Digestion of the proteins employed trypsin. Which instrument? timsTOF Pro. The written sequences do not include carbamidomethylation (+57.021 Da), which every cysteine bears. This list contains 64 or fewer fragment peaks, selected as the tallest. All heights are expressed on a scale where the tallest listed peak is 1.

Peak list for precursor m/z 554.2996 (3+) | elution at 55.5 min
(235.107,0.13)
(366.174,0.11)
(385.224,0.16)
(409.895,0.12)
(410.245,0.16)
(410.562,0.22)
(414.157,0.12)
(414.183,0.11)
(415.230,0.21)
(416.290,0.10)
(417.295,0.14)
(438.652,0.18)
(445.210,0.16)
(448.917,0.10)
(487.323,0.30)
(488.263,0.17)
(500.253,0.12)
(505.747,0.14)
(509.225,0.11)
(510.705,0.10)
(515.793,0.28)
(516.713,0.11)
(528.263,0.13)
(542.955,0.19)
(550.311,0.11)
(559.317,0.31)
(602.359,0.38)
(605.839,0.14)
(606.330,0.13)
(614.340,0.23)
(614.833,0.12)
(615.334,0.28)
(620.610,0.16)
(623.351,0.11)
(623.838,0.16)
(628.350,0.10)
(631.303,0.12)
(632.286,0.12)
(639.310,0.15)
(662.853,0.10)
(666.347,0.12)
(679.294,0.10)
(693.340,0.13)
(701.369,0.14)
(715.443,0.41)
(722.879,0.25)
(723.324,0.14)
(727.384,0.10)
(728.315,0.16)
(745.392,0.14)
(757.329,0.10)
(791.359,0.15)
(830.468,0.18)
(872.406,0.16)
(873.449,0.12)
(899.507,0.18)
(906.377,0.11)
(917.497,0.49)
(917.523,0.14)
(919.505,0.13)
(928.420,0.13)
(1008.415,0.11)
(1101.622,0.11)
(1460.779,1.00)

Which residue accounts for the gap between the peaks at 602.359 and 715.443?
The spacing comes out at 113.084. That corresponds to leucine or isoleucine (L/I), residue mass 113.084.

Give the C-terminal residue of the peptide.
Arginine [R].

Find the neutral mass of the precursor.
The neutral mass is 1659.877 Da, from (m/z − 1.00728) × 3.

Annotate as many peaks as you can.
y3 +KLR (416.290) | y5 +DA (602.359) | y6 +L (715.443) | y7 +D (830.468) | y8 +S (917.497) | y9^2 +L (515.793) | y10^2 +S (559.317) | y11^2 +Q (623.351) | y13 +TN (1460.779) | b6 (631.303) | y8-H2O (899.507) | y10-H2O^2 (550.311) | y11-H2O^2 (614.340) | y11-NH3^2 (614.833) | b9-H2O (928.420)

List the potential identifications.
* SITNQSLSDLDAKLR - 99%

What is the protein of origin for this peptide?
Porin (BKM63_10750, A0A1J7CKJ1), residues 398 to 412 (not unique: other genes encoding it, 1).